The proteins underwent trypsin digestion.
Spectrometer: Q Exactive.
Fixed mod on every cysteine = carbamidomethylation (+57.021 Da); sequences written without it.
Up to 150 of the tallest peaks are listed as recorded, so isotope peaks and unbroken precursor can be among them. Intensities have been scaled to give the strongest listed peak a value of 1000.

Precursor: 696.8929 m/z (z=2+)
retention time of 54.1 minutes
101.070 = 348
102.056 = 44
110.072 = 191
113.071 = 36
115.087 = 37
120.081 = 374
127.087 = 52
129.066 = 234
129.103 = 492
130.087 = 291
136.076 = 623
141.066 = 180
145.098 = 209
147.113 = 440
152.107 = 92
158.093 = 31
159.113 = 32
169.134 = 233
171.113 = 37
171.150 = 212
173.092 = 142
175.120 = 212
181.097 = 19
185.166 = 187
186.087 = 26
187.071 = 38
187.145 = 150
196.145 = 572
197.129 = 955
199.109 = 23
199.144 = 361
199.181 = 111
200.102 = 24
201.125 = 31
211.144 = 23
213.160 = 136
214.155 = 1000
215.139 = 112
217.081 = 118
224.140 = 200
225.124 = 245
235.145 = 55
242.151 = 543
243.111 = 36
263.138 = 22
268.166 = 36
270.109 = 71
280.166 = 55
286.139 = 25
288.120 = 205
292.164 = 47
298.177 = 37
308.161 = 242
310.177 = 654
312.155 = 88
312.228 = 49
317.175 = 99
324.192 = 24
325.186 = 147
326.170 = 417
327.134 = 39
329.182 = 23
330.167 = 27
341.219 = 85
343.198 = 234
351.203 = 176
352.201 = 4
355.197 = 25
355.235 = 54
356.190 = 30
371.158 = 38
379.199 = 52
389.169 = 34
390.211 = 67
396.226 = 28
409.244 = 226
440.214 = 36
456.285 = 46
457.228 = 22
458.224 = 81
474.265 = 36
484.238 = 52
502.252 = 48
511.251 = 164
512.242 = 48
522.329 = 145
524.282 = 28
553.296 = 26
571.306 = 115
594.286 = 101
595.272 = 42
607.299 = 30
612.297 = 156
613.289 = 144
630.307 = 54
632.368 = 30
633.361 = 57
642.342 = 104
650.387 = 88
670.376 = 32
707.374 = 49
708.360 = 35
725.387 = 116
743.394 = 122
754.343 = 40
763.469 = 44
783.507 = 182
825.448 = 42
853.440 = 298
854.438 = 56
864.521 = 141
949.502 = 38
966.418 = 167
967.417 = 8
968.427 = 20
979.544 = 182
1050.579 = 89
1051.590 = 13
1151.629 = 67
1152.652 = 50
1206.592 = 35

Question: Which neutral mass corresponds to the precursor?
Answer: 1391.771 Da, i.e. (m/z − 1.00728) × 2.

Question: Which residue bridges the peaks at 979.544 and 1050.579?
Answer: A gap of 71.035 fits alanine (A), residue mass 71.037.

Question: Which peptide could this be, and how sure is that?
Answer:
1. QLTADTLQLVYK, probability 99%

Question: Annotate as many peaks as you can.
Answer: 101.070 -> a1, 129.103 -> y1-H2O, 130.087 -> y1-NH3, 136.076 -> imm(Y), 145.098 -> internal TA-CO, 147.113 -> y1, 173.092 -> internal TA, 185.166 -> internal LV-CO, 187.071 -> internal AD, 187.145 -> internal LT-CO, 197.129 -> internal LT-H2O, 213.160 -> internal LV, 214.155 -> a2, 215.139 -> internal LT, 217.081 -> internal DT, 224.140 -> b2-H2O, 225.124 -> b2-NH3, 235.145 -> internal VY-CO, 242.151 -> b2, 263.138 -> internal VY, 270.109 -> internal TAD-H2O, 288.120 -> internal TAD, 292.164 -> y2-H2O, 310.177 -> y2, 312.155 -> internal DTL-H2O, 325.186 -> b3-H2O, 326.170 -> b3-NH3, 330.167 -> internal DTL, 341.219 -> internal QLV, 343.198 -> b3, 355.235 -> internal LQL, 389.169 -> internal TADT, 396.226 -> b4-H2O, 409.244 -> y3, 456.285 -> internal TLQL, 458.224 -> internal DTLQ, 511.251 -> b5-H2O, 512.242 -> b5-NH3, 522.329 -> y4, 612.297 -> b6-H2O, 613.289 -> b6-NH3, 630.307 -> b6, 633.361 -> y5-NH3, 650.387 -> y5, 725.387 -> b7-H2O, 743.394 -> b7, 763.469 -> y6, 853.440 -> b8-H2O, 854.438 -> b8-H2O 13C, 864.521 -> y7, 979.544 -> y8, 1050.579 -> y9, 1051.590 -> y9 13C, 1151.629 -> y10

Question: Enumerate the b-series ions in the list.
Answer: b2, b3, b6 and b7.

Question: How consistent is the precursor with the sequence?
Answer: Taking 696.8903 as the calculated m/z, the error equals +3.7 ppm.